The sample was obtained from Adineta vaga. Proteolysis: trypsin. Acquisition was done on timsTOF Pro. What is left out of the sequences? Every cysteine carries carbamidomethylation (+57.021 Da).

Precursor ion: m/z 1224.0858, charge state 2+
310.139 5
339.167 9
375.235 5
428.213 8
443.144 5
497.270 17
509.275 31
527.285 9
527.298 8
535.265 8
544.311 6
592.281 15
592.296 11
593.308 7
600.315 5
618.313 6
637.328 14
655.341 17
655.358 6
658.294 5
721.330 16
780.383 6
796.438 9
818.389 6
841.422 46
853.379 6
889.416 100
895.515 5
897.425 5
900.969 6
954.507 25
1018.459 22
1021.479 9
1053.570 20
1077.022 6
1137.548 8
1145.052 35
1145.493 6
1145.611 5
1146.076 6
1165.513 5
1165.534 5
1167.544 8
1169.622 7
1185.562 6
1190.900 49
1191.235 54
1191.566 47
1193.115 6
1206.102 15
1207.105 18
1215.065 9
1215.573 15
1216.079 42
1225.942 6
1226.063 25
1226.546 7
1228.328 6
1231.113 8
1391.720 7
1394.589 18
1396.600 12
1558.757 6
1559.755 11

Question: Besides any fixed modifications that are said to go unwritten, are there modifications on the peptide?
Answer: The answer is no.

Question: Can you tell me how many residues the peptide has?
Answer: A total of 22 residues.

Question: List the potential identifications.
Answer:
1. ASPATVQWLVDNFEPAEGCSLR | 99%

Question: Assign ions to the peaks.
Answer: 889.42: y8, 841.42: b8, 1145.05: y20++, 509.28: b6-H2O, 954.51: b9, 1018.46: y9, 1053.57: b10, 1394.59: y12, 655.34: b7, 497.27: internal-PATVQ, 721.33: y6, 592.28: y5, 1215.57: precursor-NH3++, 637.33: b7-H2O, 527.29: b6, 1215.07: precursor-H2O++, 527.30: internal-VQWL, 535.27: y4, 428.21: b5, 1558.76: b14, 375.24: y3, 1165.53: y10

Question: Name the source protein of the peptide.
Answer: RFX-type winged-helix domain-containing protein (EDS130_LOCUS16189, A0A814IPL4, Adineta ricciae), residues 128 to 149; the same sequence is also encoded elsewhere (other genes: 5).